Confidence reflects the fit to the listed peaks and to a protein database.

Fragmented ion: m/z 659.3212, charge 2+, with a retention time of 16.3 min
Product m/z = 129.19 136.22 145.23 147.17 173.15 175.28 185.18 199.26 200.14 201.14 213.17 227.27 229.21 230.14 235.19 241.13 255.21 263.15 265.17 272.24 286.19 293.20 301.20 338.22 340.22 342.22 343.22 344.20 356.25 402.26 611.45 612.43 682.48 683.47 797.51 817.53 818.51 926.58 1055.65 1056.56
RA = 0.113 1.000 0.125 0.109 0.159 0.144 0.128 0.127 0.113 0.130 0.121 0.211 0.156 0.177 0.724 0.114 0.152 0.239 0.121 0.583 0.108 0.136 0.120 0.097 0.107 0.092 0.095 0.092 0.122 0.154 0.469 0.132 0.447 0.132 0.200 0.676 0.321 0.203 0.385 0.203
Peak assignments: y1 at 175.28, y2 at 272.24, y5 at 611.45, y6 at 682.48, y7 at 797.51, y8 at 926.58, y9 at 1055.65, b2 at 263.15, y2-NH3 at 255.21, a2 at 235.19, imm Y at 136.22, y5 M+1 at 612.43, y6 M+1 at 683.47, y9 M+1 at 1056.56
Top hit: VYEEDAPLEPR [firm]
Mods: none | Chemical formula: C58H88N14O21 | Bonds covered: 7 of 10 | Source protein: leucine--tRNA ligase (LOC412282, A0A7M7TFB6) | Protein positions: 30-40 | Order not fixed by the main ion series: V1-Y2, P7-E9

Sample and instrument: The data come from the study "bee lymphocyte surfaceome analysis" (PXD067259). Species sampled: Apis mellifera. Sample details: material: hemocytes; extract: cell-surface tryptic shaving peptides. Enzyme: trypsin. Spectra were acquired by HCD fragmentation; the instrument was Orbitrap Exploris 240. Expect fragment mass errors of up to 0.5 m/z.